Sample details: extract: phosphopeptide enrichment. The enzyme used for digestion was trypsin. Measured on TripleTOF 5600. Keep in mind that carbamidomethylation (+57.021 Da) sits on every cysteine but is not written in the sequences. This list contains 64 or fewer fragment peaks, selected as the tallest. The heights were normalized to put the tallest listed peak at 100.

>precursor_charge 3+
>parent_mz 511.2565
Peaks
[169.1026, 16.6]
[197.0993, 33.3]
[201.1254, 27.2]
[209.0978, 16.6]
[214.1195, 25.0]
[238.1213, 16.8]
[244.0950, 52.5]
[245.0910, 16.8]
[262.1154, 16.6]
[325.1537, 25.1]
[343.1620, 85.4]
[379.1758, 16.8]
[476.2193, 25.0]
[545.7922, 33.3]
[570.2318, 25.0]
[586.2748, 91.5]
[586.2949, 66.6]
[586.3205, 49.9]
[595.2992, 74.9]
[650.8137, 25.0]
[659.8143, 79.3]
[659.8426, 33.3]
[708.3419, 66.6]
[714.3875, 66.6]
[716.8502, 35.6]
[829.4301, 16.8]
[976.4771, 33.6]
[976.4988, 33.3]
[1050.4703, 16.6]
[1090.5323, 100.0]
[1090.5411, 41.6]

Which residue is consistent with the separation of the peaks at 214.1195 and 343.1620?
The residue matching the gap of 129.0425 is glutamate (E), residue mass 129.0426.

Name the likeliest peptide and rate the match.
#1 VNEVNFDKPENAR (secure)

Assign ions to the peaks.
1090.5323 = y9; 343.1620 = b3; 659.8143 = y11 2+; 595.2992 = y10 2+; 586.2949 = y5; 708.3419 = y12-NH3 2+; 714.3875 = y6; 244.0950 = NE internal; 716.8502 = y12 2+; 976.4771 = y8; 325.1537 = b3-H2O; 214.1195 = b2; 650.8137 = y11-H2O 2+; 829.4301 = y7

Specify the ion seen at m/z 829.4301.
The peak at m/z 829.4301 is assigned to y7, which represents the last 7 residues (DKPENAR), charge 1+.

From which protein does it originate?
Transcription termination factor Rho (rho, P0AG32), residues 116 to 128.

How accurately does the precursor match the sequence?
The expected m/z is 511.2548, making the error +3.3 ppm.